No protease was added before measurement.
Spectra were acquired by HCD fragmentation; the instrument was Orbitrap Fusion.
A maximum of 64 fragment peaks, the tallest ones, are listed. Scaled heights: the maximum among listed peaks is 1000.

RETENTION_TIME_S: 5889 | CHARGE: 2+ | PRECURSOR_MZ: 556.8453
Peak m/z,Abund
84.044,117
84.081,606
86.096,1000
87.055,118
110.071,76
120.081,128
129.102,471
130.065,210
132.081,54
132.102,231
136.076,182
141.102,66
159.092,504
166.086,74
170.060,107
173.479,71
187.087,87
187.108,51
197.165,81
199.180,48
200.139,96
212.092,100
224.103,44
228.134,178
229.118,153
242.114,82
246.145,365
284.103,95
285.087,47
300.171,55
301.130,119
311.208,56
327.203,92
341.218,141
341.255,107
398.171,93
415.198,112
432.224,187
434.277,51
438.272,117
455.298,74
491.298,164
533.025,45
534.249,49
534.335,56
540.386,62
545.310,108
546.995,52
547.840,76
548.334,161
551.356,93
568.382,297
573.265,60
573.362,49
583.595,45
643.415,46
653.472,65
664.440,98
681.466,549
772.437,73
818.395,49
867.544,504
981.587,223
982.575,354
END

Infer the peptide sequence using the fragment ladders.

Precursor neutral mass is 1111.676 Da (m/z 556.8453, charge state 2+).

y ions read from the C-terminal end; the starting point is water plus a proton (19.018):
y1 132.102: +113.084 = L/I
y2 246.145: +114.043 = N
y3 432.224: +186.079 = W
y4 545.310: +113.086 = L/I
y6 772.437: +227.127 = perhaps A + R, or L/I + N, or Q + V (order unknown)
Last y ion to MH+: 340.25 = a gap, not read here

Stepping through the b ions from the N-terminus, beginning from a proton (1.007):
b(n) 341.255: +340.248 = a gap, not read here
b(n) 455.298: +114.043 = N
b(n) 568.382: +113.084 = L/I
b(n) 681.466: +113.084 = L/I
b(n) 867.544: +186.078 = W
b(n) 981.587: +114.043 = N
Gap from the last b ion to MH+ - H2O: 113.09 = L/I

Together the steps give [340.248]NLLWNL, with each open stretch written as its mass. L stands for leucine or isoleucine, which have the same mass.

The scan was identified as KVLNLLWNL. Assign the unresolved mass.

Gap 340.248 -> KVL (340.247)
Calculated mass 1111.675 Da; observed 1111.676 Da.

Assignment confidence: 99%
Ion assignments:
m/z 132.10: y1
m/z 246.15: y2
m/z 432.22: y3
m/z 545.31: y4
m/z 772.44: y6
m/z 341.26: b3
m/z 455.30: b4
m/z 568.38: b5
m/z 681.47: b6
m/z 867.54: b7
m/z 434.28: b7++
m/z 981.59: b8
m/z 491.30: b8++
m/z 228.13: y2-H2O
m/z 229.12: y2-NH3
m/z 415.20: y3-NH3
m/z 438.27: b4-NH3
m/z 551.36: b5-NH3
m/z 664.44: b6-NH3
m/z 540.39: a5
m/z 653.47: a6
m/z 547.84: prec-H2O++
m/z 548.33: prec-NH3++
m/z 300.17: internal-LW
m/z 301.13: internal-WN
m/z 327.20: internal-VLN
m/z 341.22: internal-LNL
m/z 84.08: imm(K-NH3)
m/z 86.10: imm(L/I)
m/z 87.06: imm(N)
m/z 159.09: imm(W)